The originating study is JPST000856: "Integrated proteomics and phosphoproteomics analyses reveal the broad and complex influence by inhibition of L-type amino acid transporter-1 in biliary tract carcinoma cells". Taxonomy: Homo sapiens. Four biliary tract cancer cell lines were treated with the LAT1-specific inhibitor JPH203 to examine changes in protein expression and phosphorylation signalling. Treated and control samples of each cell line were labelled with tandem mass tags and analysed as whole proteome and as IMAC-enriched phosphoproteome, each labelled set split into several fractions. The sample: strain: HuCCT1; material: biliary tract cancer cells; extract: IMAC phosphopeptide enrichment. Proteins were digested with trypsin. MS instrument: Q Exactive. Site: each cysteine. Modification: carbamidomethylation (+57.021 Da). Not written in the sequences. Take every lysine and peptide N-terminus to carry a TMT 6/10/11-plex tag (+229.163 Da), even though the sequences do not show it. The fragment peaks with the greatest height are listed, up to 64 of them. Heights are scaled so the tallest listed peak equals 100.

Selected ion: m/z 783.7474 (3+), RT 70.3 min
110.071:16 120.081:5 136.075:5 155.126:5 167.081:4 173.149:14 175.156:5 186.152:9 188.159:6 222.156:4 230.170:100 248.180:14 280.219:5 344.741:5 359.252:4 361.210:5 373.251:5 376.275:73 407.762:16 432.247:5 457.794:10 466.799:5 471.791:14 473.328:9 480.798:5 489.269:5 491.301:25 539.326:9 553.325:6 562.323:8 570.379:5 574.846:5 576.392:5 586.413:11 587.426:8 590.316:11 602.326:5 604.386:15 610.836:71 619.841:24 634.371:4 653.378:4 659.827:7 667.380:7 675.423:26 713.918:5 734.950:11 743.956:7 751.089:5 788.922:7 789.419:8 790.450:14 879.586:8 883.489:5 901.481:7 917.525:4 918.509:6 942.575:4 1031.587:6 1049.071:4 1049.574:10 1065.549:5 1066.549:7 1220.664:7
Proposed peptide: KTGS[+79.9663]QYDIQDAIDK (prob. 0.99)
Error: -1.3 ppm | Species: Homo sapiens | Measured neutral mass: 2348.220 Da
Labelled peaks:
110.071 16 unknown
120.081 5 unknown
136.075 5 imm Y
155.126 5 unknown
167.081 4 unknown
173.149 14 unknown
175.156 5 unknown
186.152 9 unknown
188.159 6 unknown
222.156 4 unknown
230.170 100 intact tag
248.180 14 unknown
280.219 5 unknown
344.741 5 b2++
359.252 4 y1-NH3+
361.210 5 unknown
373.251 5 b3++
376.275 73 y1+
407.762 16 b4-H3PO4++
432.247 5 unknown
457.794 10 unknown
466.799 5 unknown
471.791 14 b5-H3PO4++
473.328 9 unknown
480.798 5 unknown
489.269 5 unknown
491.301 25 y2+
539.326 9 unknown
553.325 6 b6-H3PO4++
562.323 8 unknown
570.379 5 unknown
574.846 5 unknown
576.392 5 unknown
586.413 11 unknown
587.426 8 b1+
590.316 11 unknown
602.326 5 unknown
604.386 15 y3+
610.836 71 b7-H3PO4++
619.841 24 unknown
634.371 4 unknown
653.378 4 unknown
659.827 7 b7++
667.380 7 b8-H3PO4++
675.423 26 y4+
713.918 5 unknown
734.950 11 unknown
743.956 7 unknown
751.089 5 precursor-H3PO4+++
788.922 7 b10-H3PO4++
789.419 8 b10-H3PO4++ isotope
790.450 14 y5+
879.586 8 unknown
883.489 5 unknown
901.481 7 y6-NH3+
917.525 4 unknown
918.509 6 y6+
942.575 4 b5-H3PO4+
1031.587 6 y7+
1049.071 4 unknown
1049.574 10 unknown
1065.549 5 unknown
1066.549 7 unknown
1220.664 7 b7-H3PO4+